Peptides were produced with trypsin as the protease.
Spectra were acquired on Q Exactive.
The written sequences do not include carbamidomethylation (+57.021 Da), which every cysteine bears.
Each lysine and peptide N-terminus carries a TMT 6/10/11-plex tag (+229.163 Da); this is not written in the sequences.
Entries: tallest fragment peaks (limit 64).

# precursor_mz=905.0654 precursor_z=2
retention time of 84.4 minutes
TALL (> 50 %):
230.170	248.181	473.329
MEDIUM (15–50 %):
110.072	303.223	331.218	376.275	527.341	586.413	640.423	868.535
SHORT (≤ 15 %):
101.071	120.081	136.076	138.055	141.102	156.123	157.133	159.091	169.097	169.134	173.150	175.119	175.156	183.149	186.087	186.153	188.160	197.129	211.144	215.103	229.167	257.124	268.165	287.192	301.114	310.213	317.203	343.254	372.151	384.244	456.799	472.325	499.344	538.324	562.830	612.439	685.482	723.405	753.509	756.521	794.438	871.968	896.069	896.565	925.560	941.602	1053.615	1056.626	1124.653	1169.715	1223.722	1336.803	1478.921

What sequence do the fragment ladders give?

For the precursor at m/z 905.0654 in charge state 2+, the neutral mass is 1808.116 Da.

y ions read from the C-terminal end; the starting point is water plus a proton (19.018):
y1 376.275: +357.257 = K(+229.16)
y2 473.329: +97.054 = P
y3 586.413: +113.084 = L/I
y4 685.482: +99.069 = V
y5 756.521: +71.039 = A
y7 941.602: +185.081 = a gap (could be A + N, or G + Q, in either order)
y8 1056.626: +115.024 = perhaps D
y9 1169.715: +113.089 = L/I
y? 1478.921: +309.206 = a gap, left open
Subtracting the last y ion from MH+: 330.20 = T with the terminal +229.16

Beginning at a proton (1.007), read the b ions from the N-terminus:
b1 331.218: +330.211 = T with the terminal +229.16
b3 527.341: +196.123 = a gap (could be P + V, in either order)
b4 640.423: +113.082 = L/I
b5 753.509: +113.086 = L/I
b6 868.535: +115.026 = perhaps D
b7 925.560: +57.025 = G
b8 1053.615: +128.055 = Q
b9 1124.653: +71.038 = A
b10 1223.722: +99.069 = V
b11 1336.803: +113.081 = L/I
MH+ minus water minus the last b ion: 454.31 = a gap (could be K(+229.16) + P, in either order)

These singly charged ions give only part of the sequence: T{196.123}LL{115.026}GQAVLPK. Any L could be I.

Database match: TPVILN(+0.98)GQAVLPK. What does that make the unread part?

196.123 Da is PV, whose residues add up to 196.121.
115.026 Da is N(+0.98), whose residues add up to 115.027.
Whole peptide: calculated 1808.118 Da, measured 1808.116.

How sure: high
Fragment assignments: 230.170: intact tag, 473.329: y2, 331.218: b1, 376.275: y1, 303.223: a1, 640.423: b4, 586.413: y3, 527.341: b3, 868.535: b6, 197.129: internal-PV, 1124.653: b9, 1223.722: b10, 941.602: y7, 169.134: internal-PV-CO, 753.509: b5, 310.213: internal-PVI, 1053.615: b8, 1336.803: b11, 685.482: y4, 499.344: a3, 756.521: y5, 1169.715: y9, 1478.921: y12, 101.071: imm. Q, 896.565: precursor-H2O^2+ iso1, 1056.626: y8, 183.149: internal-LP-CO, 301.114: internal-N(+0.98)GQ, 372.151: internal-N(+0.98)GQA, 538.324: internal-PVILN(+0.98), 896.069: precursor-H2O^2+, 257.124: internal-GQA, 925.560: b7, 186.087: internal-GQ, 211.144: internal-LP